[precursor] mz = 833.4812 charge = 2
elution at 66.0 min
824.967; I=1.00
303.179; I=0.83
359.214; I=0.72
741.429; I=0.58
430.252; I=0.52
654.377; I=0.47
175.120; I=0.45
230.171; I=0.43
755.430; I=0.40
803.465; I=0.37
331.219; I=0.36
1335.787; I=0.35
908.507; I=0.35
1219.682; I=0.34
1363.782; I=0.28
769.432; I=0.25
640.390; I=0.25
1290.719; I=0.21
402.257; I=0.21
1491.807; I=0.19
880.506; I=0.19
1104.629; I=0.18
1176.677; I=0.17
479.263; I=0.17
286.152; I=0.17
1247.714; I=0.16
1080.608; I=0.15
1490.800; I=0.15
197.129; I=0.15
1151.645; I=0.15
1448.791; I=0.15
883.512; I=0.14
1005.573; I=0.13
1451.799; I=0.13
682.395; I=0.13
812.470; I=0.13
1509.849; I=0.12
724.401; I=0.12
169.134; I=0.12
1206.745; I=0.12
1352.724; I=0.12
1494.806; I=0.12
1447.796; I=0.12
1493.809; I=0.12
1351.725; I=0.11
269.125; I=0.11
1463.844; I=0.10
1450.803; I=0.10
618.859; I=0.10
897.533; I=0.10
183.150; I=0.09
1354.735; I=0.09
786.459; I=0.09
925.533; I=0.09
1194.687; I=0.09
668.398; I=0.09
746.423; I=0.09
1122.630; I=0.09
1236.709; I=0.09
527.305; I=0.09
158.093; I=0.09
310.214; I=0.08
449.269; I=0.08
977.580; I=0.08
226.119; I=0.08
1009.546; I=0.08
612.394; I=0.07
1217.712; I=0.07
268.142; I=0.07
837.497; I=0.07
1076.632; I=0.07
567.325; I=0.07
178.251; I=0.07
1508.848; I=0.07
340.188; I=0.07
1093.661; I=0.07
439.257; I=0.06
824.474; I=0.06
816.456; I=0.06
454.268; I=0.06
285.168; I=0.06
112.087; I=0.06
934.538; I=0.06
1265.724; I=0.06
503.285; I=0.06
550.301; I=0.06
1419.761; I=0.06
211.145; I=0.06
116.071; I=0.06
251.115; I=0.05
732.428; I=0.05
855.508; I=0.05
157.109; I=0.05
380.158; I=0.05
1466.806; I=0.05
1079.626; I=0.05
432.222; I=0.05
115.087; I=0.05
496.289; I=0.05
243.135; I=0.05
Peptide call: [+229.1629]-EAPLERPVIEQR
Confidence: very strong
Mods: a TMT 6/10/11-plex tag on the N-terminus | Formula: C70[13C]4H125N20[15N]O22 | Monoisotopic mass: 1664.9413 Da | Error: +4.0 ppm | Intensity explained: 66% | Bond coverage: 9 of 11 | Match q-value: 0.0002 | Taxon: Desulfitobacterium hafniense
Marked peaks:
112.087 imm R-NH3
157.109 y1-H2O
158.093 y1-NH3
169.134 int(PV-CO)
175.120 y1
183.150 int(PL-CO)
197.129 int(PV)
211.145 int(PL)
230.171 cleaved tag
243.135 int(LE)
285.168 y2-H2O
286.152 y2-NH3
303.179 y2
310.214 int(PVI)
331.219 a1
340.188 int(PLE)
359.214 b1
402.257 a2
430.252 b2
432.222 y3
439.257 int(PVIE)
449.269 y7^2+
454.268 b6-H2O^2+
496.289 int(PLER)
503.285 b7-NH3^2+
527.305 b3
612.394 a4
618.859 y10^2+
640.390 b4
654.377 y11^2+
682.395 b10^2+
724.401 y6-NH3
741.429 y6
746.423 b11^2+
769.432 b5
824.474 parent-H2O^2+
824.967 parent-NH3^2+
880.506 y7-NH3
897.533 y7
908.507 b6-NH3
925.533 b6
1009.546 y8-NH3
1104.629 b8-NH3
1122.630 y9-NH3
1217.712 b9-NH3
1219.682 y10-NH3
1236.709 y10
1290.719 y11-NH3
1335.787 a10
1363.782 b10

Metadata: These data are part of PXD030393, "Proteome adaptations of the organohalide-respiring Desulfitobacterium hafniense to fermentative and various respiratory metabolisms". The sample derives from Desulfitobacterium hafniense DCB-2. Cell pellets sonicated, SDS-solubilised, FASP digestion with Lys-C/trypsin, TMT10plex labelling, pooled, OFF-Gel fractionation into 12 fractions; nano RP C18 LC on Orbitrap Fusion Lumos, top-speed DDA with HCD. Conditions of this sample: strain: DCB-2; material: cells; extract: OFF-Gel peptide fraction; fraction: 02. Digestion: trypsin. Note that the data were acquired on Orbitrap Fusion Lumos with HCD fragmentation.